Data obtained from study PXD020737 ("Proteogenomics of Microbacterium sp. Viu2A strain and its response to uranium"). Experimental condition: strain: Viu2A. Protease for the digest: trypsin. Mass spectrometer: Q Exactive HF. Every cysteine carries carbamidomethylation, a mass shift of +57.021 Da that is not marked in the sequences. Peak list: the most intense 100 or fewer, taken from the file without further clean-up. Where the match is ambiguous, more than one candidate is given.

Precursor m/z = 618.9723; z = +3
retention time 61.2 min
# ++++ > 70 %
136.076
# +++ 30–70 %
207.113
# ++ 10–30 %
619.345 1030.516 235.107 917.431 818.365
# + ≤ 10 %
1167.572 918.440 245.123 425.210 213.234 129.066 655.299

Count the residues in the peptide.
Residues: 15.

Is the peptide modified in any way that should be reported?
No, none.

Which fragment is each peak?
y3 +YSR 425.210, y5 +TE 655.299, y6 +Y 818.365, y7 +V 917.431, y8 +I 1030.516, y9 +H 1167.572, b2 +YA 235.107, y2-NH3 245.123, a2 207.113, immonium Y 136.076, y7 M+1 918.440

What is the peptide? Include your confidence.
YAEQPVHIVYTEYSR [99%]

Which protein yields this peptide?
Glycosyltransferase family 2 protein (NMQ05_11430, A0ACD4B2H2, Microbacterium maritypicum), residues 194 to 208.

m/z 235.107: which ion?
m/z 235.107 is labelled b2, which refers to the first 2 residues (YA), charge 1+.

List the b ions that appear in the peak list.
b2.

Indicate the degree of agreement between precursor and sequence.
Theory gives m/z 618.9722; the error is then +0.1 ppm.